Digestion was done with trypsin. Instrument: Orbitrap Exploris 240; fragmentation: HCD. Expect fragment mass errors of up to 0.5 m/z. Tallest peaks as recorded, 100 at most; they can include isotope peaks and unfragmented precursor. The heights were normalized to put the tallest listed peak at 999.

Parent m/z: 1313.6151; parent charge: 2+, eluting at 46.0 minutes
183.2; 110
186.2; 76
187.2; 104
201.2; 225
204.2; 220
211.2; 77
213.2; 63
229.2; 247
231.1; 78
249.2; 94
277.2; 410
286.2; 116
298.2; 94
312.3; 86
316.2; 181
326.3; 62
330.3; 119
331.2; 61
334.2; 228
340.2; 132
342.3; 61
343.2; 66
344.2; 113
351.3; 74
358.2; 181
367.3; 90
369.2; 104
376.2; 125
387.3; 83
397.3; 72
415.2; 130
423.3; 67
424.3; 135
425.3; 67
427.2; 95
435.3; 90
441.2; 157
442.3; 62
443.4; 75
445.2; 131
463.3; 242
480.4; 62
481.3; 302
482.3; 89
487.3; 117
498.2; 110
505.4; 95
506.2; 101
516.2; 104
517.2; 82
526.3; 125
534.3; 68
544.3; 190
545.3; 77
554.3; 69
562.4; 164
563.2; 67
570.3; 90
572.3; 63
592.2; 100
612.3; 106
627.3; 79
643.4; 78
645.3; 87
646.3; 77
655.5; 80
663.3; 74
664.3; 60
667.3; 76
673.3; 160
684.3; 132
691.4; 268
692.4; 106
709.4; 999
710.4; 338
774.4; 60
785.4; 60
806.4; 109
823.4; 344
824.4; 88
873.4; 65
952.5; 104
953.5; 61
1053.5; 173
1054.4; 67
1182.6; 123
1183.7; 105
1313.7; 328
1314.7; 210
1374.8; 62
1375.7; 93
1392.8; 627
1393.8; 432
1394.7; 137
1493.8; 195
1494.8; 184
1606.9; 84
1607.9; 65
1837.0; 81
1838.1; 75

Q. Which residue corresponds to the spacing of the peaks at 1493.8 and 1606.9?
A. Peak-to-peak difference 113.1; matches leucine or isoleucine (L/I), residue mass 113.1.

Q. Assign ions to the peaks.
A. 204.2 [y2], 367.3 [y3], 424.3 [y4], 481.3 [y5], 612.3 [y6], 709.4 [y7], 823.4 [y8], 952.5 [y9], 1053.5 [y10], 1182.6 [y11], 1392.8 [y13], 1493.8 [y14], 1606.9 [y15], 1837.0 [y17], 229.2 [b2], 376.2 [b3], 505.4 [b4], 562.4 [b5], 691.4 [b6], 186.2 [y2-H2O], 187.2 [y2-NH3], 463.3 [y5-H2O], 806.4 [y8-NH3], 1374.8 [y13-H2O], 1375.7 [y13-NH3], 211.2 [b2-H2O], 358.2 [b3-H2O], 487.3 [b4-H2O], 544.3 [b5-H2O], 673.3 [b6-H2O], 873.4 [b8-H2O], 201.2 [a2], 534.3 [a5], 663.3 [a6], 482.3 [y5 M+1], 563.2 [b5 M+1], 710.4 [y7 M+1], 824.4 [y8 M+1], 953.5 [y9 M+1], 1054.4 [y10 M+1], 1183.7 [y11 M+1], 1393.8 [y13 M+1], 1494.8 [y14 M+1], 1607.9 [y15 M+1], 1838.1 [y17 M+1]

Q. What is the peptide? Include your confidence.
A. EVFEGEVTELTPIETENPMGGYGK
How sure: 0.99